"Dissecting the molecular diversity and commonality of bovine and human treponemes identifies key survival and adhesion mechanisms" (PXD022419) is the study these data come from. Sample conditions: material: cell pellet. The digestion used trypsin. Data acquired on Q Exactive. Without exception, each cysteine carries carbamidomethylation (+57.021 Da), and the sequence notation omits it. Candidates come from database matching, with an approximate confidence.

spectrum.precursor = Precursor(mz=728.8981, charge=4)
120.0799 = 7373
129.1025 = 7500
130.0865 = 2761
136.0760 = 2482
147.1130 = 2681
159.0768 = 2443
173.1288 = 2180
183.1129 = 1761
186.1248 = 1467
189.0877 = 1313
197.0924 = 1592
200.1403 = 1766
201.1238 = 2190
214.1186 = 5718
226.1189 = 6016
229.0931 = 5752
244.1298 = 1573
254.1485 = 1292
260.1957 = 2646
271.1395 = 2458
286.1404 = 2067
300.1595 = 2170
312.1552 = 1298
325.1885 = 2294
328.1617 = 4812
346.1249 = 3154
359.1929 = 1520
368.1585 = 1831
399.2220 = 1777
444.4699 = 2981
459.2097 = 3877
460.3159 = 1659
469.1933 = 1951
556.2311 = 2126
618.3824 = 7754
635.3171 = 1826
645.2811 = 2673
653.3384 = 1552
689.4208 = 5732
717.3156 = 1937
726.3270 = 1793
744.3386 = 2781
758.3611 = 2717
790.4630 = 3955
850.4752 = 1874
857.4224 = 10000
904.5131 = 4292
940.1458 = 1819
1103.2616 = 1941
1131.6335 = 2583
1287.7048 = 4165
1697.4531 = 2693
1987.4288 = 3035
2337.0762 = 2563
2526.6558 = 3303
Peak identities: {"147.1130": "y1 +K", "260.1957": "y2 +L", "460.3159": "y4 +SL", "618.3824": "y6 +SA", "689.4208": "y7 +A", "790.4630": "y8 +T", "904.5131": "y9 +N", "1131.6335": "y11 +NL", "1287.7048": "y13 +GV", "201.1238": "b2 +LS", "459.2097": "b4 +EE", "758.3611": "b7 +LDA", "857.4224": "b8 +V", "129.1025": "y1-H2O", "130.0865": "y1-NH3", "183.1129": "b2-H2O", "312.1552": "b3-H2O", "173.1288": "a2", "226.1189": "internal VGS-H2O", "244.1298": "internal VGS", "271.1395": "internal NVG", "286.1404": "internal DAV", "328.1617": "internal VNN", "346.1249": "internal SEE", "359.1929": "internal SASL", "399.2220": "internal LDAV"}
Rank 1: LSEELDAVVGSVVNNVGVNLNTASASLLK - fairly high, 90%
Precursor mass error: +4.5 ppm | Bond coverage: 13 of 28 | Observed mass: 2911.563 Da | Residues whose order the peaks leave open: L1-S2, L5-A7, V9-V16, G17-V18, N19-L20, S24-A25, S26-L27